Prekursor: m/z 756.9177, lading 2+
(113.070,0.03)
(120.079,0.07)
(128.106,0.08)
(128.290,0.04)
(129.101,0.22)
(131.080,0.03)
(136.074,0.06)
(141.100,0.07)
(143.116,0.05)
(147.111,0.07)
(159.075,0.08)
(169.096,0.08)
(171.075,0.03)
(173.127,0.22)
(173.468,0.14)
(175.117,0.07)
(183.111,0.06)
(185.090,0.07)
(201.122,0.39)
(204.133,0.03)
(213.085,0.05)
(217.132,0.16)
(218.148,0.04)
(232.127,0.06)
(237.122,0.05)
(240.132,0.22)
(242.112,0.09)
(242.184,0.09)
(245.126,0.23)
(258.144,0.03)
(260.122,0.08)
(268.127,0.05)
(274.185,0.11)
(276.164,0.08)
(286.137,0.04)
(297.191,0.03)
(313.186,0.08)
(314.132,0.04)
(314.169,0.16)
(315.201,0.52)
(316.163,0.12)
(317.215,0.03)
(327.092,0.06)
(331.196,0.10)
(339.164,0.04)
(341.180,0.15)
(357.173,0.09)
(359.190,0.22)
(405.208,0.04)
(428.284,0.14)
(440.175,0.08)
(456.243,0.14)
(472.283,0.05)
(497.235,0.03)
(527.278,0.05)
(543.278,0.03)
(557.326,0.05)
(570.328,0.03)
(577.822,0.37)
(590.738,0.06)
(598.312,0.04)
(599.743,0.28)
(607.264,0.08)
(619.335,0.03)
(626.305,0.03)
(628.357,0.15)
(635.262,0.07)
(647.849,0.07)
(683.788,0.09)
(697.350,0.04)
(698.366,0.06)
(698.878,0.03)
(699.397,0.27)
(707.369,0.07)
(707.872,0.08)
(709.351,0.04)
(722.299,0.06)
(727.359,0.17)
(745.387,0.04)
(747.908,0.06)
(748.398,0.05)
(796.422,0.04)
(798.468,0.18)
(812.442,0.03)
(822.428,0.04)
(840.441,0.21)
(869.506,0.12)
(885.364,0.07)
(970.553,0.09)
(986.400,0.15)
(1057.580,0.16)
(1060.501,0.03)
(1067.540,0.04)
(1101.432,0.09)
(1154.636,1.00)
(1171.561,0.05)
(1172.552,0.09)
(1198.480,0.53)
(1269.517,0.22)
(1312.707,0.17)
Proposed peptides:
- VTGTPSTAVAAEIPAK (0.99)
PTMs: none
Theoretical neutral mass: 1511.8195 Da
Error: +0.9 ppm
Matched intensity: 60%
Bonds covered: 15 of 15
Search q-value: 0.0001
Interpreted peaks: 1154.636 = y12, 315.201 = y3, 201.122 = b2, 577.822 = y12^2+, 699.397 = y7, 129.101 = y1-18, 173.127 = a2, 240.132 = b3-18, 359.190 = b4, 798.468 = y8, 1312.707 = y14, 314.169 = AEI internal, 1057.580 = y11, 341.180 = b4-18, 628.357 = y6, 428.284 = y4, 456.243 = b5, 869.506 = y9, 331.196 = a4, 970.553 = y10, 357.173 = TGTP internal, 242.112 = TGT-18 internal, 313.186 = AVAA internal, 707.872 = y15^2+ isotope, 260.122 = TGT internal, 169.096 = PA internal, 159.075 = TG internal, 147.111 = y1, 707.369 = y15^2+, 185.090 = PS internal, 647.849 = y14-18^2+, 141.100 = PA-28 internal, 698.366 = y15-18^2+, 183.111 = b2-18, 747.908 = parent-18^2+, 557.326 = y5, 527.278 = PSTAVA internal, 268.127 = TPS-18 internal, 748.398 = parent-17^2+, 218.148 = y2, 1067.540 = b12-18, 796.422 = b9-18, 697.350 = b8-18, 286.137 = TPS internal, 258.144 = b3, 619.335 = y13-18^2+, 131.080 = TG-28 internal, 297.191 = y3-18, 626.305 = b7-18, 543.278 = b6
Apparently also in the isolation window: FPAPDTYDSDETR [z=2] - 175.117 = y1, 245.126 = b2, 276.164 = y2, 316.163 = b3, 405.208 = y3, 607.264 = y5, 986.400 = y8, 1101.432 = y9, 1198.480 = y10, 1269.517 = y11

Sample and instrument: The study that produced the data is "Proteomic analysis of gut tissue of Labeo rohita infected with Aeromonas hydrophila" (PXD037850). Sample species: Labeo rohita. Proteolysis: trypsin. Acquired on Orbitrap Fusion with HCD.